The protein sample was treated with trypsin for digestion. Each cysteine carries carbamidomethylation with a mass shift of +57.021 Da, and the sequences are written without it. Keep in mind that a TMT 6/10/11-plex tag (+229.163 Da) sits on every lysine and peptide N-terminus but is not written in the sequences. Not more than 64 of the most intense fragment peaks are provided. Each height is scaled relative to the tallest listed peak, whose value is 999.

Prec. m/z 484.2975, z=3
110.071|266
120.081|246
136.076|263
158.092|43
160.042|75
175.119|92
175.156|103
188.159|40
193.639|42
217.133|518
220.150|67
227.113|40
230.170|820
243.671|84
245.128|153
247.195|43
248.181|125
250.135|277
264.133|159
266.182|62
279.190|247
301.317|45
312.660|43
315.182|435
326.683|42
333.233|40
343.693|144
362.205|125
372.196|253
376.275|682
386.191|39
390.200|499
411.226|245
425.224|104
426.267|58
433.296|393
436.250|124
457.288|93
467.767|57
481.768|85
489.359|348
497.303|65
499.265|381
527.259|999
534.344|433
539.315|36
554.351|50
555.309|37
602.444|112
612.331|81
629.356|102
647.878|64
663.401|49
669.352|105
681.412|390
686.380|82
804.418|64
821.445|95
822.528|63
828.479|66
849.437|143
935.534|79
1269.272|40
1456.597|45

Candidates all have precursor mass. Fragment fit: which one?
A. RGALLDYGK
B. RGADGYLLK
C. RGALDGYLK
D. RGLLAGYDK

Best fit: B
Matched b and y ions stand at 3 for A, 12 for B, 4 for C and 2 for D.

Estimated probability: 0.99
Peaks accounted for:
376.275	y(1)
489.359	y(2)
602.444	y(3)
822.528	y(5)
193.639	b(1)^2+
629.356	b(4)
315.182	b(4)^2+
686.380	b(5)
343.693	b(5)^2+
849.437	b(6)
425.224	b(6)^2+
481.768	b(7)^2+
426.267	b(2)-17
497.303	b(3)-17
612.331	b(4)-17
669.352	b(5)-17
821.445	a(6)
136.076	imm(Y)
230.170	tag ion